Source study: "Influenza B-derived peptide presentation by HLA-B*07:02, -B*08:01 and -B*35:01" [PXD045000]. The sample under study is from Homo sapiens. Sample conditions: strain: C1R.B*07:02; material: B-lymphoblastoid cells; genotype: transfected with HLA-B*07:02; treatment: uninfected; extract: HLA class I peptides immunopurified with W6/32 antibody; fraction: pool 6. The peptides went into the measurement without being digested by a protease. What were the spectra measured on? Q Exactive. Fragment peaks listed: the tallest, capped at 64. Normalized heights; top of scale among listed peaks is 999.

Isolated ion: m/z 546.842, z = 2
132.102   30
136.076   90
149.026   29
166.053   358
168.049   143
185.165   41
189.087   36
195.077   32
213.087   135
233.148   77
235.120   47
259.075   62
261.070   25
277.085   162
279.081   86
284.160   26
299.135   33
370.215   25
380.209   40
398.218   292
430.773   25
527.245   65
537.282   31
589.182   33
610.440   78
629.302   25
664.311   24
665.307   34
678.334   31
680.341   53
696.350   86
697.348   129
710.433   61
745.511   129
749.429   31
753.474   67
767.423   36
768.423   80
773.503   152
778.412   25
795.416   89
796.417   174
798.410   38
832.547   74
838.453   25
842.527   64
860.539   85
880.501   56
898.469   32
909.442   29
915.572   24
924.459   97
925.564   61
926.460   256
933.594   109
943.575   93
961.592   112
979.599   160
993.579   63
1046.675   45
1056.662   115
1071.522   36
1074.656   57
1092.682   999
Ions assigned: 132.10 -> y1, 233.15 -> y2, 979.60 -> y8, 610.44 -> b5, 773.50 -> b6, 860.54 -> b7, 430.77 -> b7^2, 961.59 -> b8, 842.53 -> b7-H2O, 943.58 -> b8-H2O, 185.17 -> a2, 745.51 -> a6, 832.55 -> a7, 933.59 -> a8, 1092.68 -> precursor, 136.08 -> immonium Y
Peptide matches:
1. LVRKIYSTL, 0.95
PTMs: none
Molecular formula: C51H89N13O13
Calculated monoisotopic mass: 1091.6703 Da
Matched intensity: 40%
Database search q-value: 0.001
Protein: Electrogenic aspartate/glutamate antiporter SLC25A12, mitochondrial (SLC25A12, O75746)
Order taken from the database: V2-I5